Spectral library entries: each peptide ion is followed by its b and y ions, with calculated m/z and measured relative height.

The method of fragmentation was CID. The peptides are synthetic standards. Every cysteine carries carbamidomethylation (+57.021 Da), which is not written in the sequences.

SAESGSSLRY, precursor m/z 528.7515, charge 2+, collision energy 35
159.08: 178 = b2
182.08: 246 = y1
288.12: 287 = b3
338.18: 410 = y2
341.68: 27 = y6^2+
375.15: 274 = b4
432.17: 370 = b5
438.21: 890 = b9^2+
449.72: 602 = y8^2+
451.27: 274 = y3
485.24: 41 = y9^2+
538.30: 424 = y4
606.24: 68 = b7
625.33: 438 = y5
682.35: 712 = y6
719.32: 96 = b8
769.38: 999 = y7
875.42: 588 = b9
898.43: 383 = y8

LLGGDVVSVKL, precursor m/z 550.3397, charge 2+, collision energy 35
227.18: 200 = b2
260.20: 160 = y2
284.20: 20 = b3
359.27: 20 = y3
446.30: 140 = y4
456.25: 40 = b5
484.79: 110 = b10^2+
493.80: 80 = y10^2+
545.37: 20 = y5
555.31: 10 = b6
644.43: 40 = y6
654.38: 120 = b7
741.41: 20 = b8
759.46: 30 = y7
816.48: 40 = y8
840.48: 210 = b9
873.50: 999 = y9
968.58: 20 = b10
986.59: 40 = y10

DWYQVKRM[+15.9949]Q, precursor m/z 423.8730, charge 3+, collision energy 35
147.08: 20 = y1
225.61: 20 = y3^2+
289.66: 30 = y4^2+
302.11: 450 = b2
339.19: 60 = y5^2+
403.22: 340 = y6^2+
450.21: 10 = y3
465.18: 20 = b3
484.75: 999 = y7^2+
488.75: 10 = b7^2+
562.27: 330 = b8^2+
577.79: 60 = y8^2+
578.31: 70 = y4
677.38: 10 = y5

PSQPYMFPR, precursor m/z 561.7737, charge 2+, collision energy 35
185.09: 30 = b2
272.17: 70 = y2
313.15: 130 = b3
357.18: 20 = y5^2+
405.70: 20 = y6^2+
410.20: 20 = b4
419.24: 120 = y3
469.73: 60 = y7^2+
513.25: 20 = y8^2+
550.28: 40 = y4
573.27: 10 = b5
704.31: 40 = b6
713.34: 40 = y5
810.40: 999 = y6
851.38: 30 = b7
938.46: 100 = y7
948.43: 10 = b8
1025.49: 70 = y8